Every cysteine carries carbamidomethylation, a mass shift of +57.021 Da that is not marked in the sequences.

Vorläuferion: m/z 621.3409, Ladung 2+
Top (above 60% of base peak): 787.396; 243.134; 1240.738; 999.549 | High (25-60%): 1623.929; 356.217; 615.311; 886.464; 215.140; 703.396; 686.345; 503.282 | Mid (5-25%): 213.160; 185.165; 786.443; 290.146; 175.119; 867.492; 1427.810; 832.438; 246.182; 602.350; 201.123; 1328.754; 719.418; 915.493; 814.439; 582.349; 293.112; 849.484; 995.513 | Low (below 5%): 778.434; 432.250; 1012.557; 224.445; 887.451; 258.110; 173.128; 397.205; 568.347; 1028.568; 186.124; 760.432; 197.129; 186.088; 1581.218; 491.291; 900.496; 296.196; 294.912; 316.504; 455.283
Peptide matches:
* IELVTAPLDDR, 99%
Calculated mass: 1240.6663 Da
Precursor mass error: +0.7 ppm
Share of listed intensity explained: 57%
Backbone bonds with an ion: 7 of 10
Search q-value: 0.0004
Marked peaks: y7+ at 787.396 | b2+ at 243.134 | y9+ at 999.549 | b3+ at 356.217 | y5+ at 615.311 | y8+ at 886.464 | a2+ at 215.140 | y6+ at 686.345 | int(LV) at 213.160 | int(LV-CO) at 185.165 | y2+ at 290.146 | y1+ at 175.119 | int(VT) at 201.123 | int(VT-CO) at 173.128 | b4+ at 455.283

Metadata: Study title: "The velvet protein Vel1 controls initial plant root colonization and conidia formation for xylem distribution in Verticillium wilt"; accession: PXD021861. Source organism: Verticillium dahliae JR2. Sample conditions: strain: JR2; material: mycelium; medium: potato dextrose medium; time: 72 h growth; extract: GFP-Trap affinity pull-down. The proteins were cleaved with trypsin. The data come from Q Exactive HF. Note that fragments of known charge are reported as if singly charged.